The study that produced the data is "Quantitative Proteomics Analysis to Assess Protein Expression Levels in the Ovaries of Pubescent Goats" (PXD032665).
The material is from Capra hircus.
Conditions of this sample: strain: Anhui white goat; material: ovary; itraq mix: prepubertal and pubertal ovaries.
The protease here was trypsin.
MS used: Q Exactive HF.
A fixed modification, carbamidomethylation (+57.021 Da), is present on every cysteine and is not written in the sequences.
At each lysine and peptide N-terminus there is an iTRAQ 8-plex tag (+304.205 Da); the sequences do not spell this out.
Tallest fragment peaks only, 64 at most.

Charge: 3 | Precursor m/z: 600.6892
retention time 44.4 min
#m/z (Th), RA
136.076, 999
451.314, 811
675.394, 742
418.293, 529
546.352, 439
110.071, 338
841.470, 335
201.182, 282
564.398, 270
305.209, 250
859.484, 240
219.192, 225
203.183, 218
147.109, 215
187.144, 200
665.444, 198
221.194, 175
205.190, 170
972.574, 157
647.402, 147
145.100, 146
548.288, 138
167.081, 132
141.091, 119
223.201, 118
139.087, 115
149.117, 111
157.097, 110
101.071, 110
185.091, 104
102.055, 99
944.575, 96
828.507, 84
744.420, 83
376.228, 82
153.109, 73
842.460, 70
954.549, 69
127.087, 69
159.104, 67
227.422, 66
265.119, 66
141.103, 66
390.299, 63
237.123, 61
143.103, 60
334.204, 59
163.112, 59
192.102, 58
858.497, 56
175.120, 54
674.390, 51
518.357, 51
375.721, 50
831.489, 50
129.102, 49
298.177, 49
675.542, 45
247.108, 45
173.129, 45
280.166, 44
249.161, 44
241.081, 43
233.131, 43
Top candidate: LQEPSLYTIK [0.90]
Chemical formula: C69[13C]14H138N18[15N]2O23
Precursor error: -10.9 ppm
Intensity explained: 57%
Source protein: Coatomer subunit zeta (COPZ2, A0A452G7S8)
Location: 38-47
Species: Capra hircus
Fragment ions:
101.071	Q immonium
102.055	E immonium
136.076	Y immonium
157.097	int. PS-CO
167.081	int. PS-H2O
185.091	int. PS
305.209	whole tag
390.299	a1
418.293	b1
451.314	y1
518.357	a2
546.352	b2
564.398	y2
647.402	a3
665.444	y3
675.394	b3
828.507	y4
841.470	b5-H2O
842.460	b5-NH3
859.484	b5
954.549	b6-H2O